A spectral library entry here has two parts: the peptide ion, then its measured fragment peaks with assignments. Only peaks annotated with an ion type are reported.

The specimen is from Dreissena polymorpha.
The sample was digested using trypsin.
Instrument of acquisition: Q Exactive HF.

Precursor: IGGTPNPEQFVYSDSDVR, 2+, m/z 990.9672
m/z 136.076; ab 28; annotation Y immonium
m/z 171.114; ab 10; annotation b2
m/z 175.119; ab 47; annotation y1
m/z 199.108; ab 10; annotation int(TP)
m/z 212.103; ab 49; annotation int(PN)
m/z 228.134; ab 12; annotation b3
m/z 274.187; ab 85; annotation y2
m/z 329.184; ab 13; annotation b4
m/z 355.160; ab 11; annotation int(PEQ)
m/z 476.247; ab 32; annotation y4
m/z 678.305; ab 11; annotation y6
m/z 841.368; ab 59; annotation y7
m/z 940.437; ab 33; annotation y8
m/z 1087.496; ab 56; annotation y9
m/z 1215.562; ab 36; annotation y10
m/z 1441.658; ab 100; annotation y12
m/z 1652.742; ab 31; annotation y14
Confidence: 99%

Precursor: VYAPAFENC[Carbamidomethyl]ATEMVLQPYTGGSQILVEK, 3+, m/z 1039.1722
m/z 233.128; ab 12; annotation int(PY-CO)
m/z 235.144; ab 14; annotation a2
m/z 242.150; ab 8; annotation int(LQ)
m/z 258.144; ab 9; annotation y2-H2O
m/z 261.124; ab 9; annotation int(PY)
m/z 263.139; ab 24; annotation b2
m/z 276.157; ab 7; annotation y2
m/z 334.177; ab 20; annotation b3
m/z 362.172; ab 5; annotation int(PYT)
m/z 375.225; ab 7; annotation y3
m/z 445.206; ab 6; annotation int(PAFE)
m/z 488.307; ab 11; annotation y4
m/z 502.268; ab 4; annotation b5
m/z 559.252; ab 5; annotation int(PAFEN)
m/z 601.392; ab 4; annotation y5
m/z 637.346; ab 7; annotation y12-H2O^2
m/z 646.355; ab 9; annotation y12^2
m/z 649.339; ab 7; annotation b6
m/z 701.380; ab 6; annotation y13-H2O^2
m/z 778.381; ab 5; annotation b7
m/z 873.507; ab 5; annotation y8
m/z 930.531; ab 21; annotation y9
m/z 1031.576; ab 23; annotation y10
m/z 1123.491; ab 5; annotation b10
m/z 1194.640; ab 9; annotation y11
m/z 1206.524; ab 5; annotation b11-H2O
m/z 1273.661; ab 9; annotation y12-H2O
m/z 1291.691; ab 100; annotation y12
m/z 1335.584; ab 6; annotation b12-H2O
m/z 1353.574; ab 17; annotation b12
m/z 1402.730; ab 13; annotation y13-NH3
m/z 1419.744; ab 5; annotation y13
m/z 1484.618; ab 9; annotation b13
m/z 1532.852; ab 6; annotation y14
Confidence: 99%